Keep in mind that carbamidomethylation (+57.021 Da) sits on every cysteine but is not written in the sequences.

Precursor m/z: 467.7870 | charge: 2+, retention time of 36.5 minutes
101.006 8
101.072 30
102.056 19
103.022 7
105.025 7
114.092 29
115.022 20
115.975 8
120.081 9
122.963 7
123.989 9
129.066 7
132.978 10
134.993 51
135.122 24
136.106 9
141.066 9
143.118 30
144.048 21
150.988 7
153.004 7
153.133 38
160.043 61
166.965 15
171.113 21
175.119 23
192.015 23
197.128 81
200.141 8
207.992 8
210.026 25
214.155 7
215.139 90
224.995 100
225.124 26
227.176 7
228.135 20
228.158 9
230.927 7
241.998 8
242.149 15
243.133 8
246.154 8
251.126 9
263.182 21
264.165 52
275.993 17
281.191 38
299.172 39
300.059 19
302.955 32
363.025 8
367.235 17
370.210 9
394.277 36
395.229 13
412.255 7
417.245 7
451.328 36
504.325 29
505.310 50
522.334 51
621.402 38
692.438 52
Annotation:
y1 +K[Label:13C(6)] 153.13
y2 +Q 281.19
y3 +I 394.28
y4 +Q 522.33
y5 +V 621.40
y6 +A 692.44
b2 +EL 243.13
y1-18 135.12
y1-17 136.11
y2-18 263.18
y2-17 264.17
y4-18 504.33
y4-17 505.31
b2-18 225.12
b4-18 395.23
a1 102.06
a2 215.14
internal AVQ 299.17
internal QIQ 370.21
internal LAVQ 412.26
imm. Q 101.07
Peptide: ELAVQIQK[Label:13C(6)], probability 0.99
Modified residues: a heavy SILAC label on K8 | Formula: C35[13C]6H73N11O13 | Error: +0.4 ppm | Bond coverage: 6 of 7 | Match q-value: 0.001

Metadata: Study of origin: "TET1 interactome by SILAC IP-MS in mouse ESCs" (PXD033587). Organism: Mus musculus. The sample: material: embryonic stem cells; silac mix: Tet1 FLAG IP (light) vs empty vector IP (heavy). Enzyme used for proteolysis: trypsin. Instrument: LTQ Orbitrap Velos (fragmentation by HCD).